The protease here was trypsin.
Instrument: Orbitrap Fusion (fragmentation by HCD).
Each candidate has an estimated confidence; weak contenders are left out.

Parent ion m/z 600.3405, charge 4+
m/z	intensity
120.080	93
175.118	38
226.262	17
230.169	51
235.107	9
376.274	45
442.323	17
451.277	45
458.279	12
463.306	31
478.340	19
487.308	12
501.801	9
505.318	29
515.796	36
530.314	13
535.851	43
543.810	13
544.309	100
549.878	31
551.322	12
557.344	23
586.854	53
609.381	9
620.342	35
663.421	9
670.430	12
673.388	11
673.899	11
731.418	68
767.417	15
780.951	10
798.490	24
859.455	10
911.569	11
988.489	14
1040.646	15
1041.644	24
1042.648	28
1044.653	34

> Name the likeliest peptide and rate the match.
(+229.16)-VLVGK(+229.16)N(+0.98)FEDVAFDEK(+229.16)
Match confidence: 98%

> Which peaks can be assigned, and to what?
y1 at 376.274, y2 at 505.318, y3 at 620.342, y4 at 767.417, b2 at 442.323, b5^2+ at 478.340, b6^2+ at 535.851, b7^2+ at 609.381, b8^2+ at 673.899, b9^2+ at 731.418, b10^2+ at 780.951, y2-H2O at 487.308, int GK(+229.16)N(+0.98) at 530.314, immonium F at 120.080, tag ion at 230.169

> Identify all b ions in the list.
b2, b5, b6, b7, b8, b9 and b10.

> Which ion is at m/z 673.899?
You are looking at b8^2+ at m/z 673.899, which corresponds to the first 8 residues (VLVGKNFE), charge 2+.